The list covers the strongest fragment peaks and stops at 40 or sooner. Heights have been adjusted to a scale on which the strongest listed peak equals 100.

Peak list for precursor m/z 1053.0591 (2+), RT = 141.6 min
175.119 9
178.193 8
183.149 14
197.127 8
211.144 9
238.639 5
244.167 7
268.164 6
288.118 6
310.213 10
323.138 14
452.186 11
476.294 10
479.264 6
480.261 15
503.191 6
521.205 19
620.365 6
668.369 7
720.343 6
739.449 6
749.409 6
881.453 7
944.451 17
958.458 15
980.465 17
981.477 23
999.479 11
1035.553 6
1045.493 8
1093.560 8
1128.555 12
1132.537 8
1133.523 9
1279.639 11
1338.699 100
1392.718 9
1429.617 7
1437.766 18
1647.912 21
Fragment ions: y12 1338.70, y15 1647.91, y13 1437.77, y8 958.46, y10 1128.56, internal-PIV 310.21, b7 668.37, internal-GET 288.12
Rank 1: GIGETPIVPLGISYIDDFAK (prob. 80%); else GIGETPIVPLGLSYIDDFAK (prob. 10%)
The sequence fits with Ile and with Leu.

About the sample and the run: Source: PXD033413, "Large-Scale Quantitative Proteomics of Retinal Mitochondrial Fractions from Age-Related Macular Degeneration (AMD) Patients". Organism: Homo sapiens. The sample: material: retinal pigment epithelium, organelle-enriched fraction; clinical group: early AMD (Minnesota Grading System stage 2). Digest: trypsin. Instrument used: Orbitrap Fusion Lumos.